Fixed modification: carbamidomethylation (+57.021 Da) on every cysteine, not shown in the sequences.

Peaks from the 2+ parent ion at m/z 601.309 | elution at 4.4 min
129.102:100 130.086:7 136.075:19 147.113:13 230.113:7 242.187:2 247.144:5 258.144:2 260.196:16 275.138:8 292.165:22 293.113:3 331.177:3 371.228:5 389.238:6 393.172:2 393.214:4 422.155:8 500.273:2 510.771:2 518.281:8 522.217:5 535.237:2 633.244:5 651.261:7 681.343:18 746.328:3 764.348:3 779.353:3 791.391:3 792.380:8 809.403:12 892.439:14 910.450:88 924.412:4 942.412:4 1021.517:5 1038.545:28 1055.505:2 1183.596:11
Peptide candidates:
1. YKTQYEELK: 99%
Elemental formula: C55H84N12O18; Calculated monoisotopic mass: 1200.6027 Da; Explained intensity: 91%; Order not shown by the fragments: none
Peak annotations: 147.11 = y1; 260.20 = y2; 389.24 = y3; 518.28 = y4; 681.34 = y5; 809.40 = y6; 910.45 = y7; 1038.55 = y8; 292.17 = b2; 393.21 = b3; 942.41 = b7; 1055.51 = b8; 129.10 = y1-H2O; 130.09 = y1-NH3; 242.19 = y2-H2O; 371.23 = y3-H2O; 500.27 = y4-H2O; 791.39 = y6-H2O; 792.38 = y6-NH3; 892.44 = y7-H2O; 1021.52 = y8-NH3; 510.77 = y8-H2O^2; 275.14 = b2-NH3; 924.41 = b7-H2O; 230.11 = int TQ; 293.11 = int YE; 422.16 = int YEE; 522.22 = int TQYE; 535.24 = int YEEL; 136.08 = immonium Y

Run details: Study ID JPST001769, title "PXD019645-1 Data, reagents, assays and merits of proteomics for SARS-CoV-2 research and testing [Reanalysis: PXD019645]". The proteins underwent trypsin digestion. What were the spectra measured on? Orbitrap Fusion Lumos.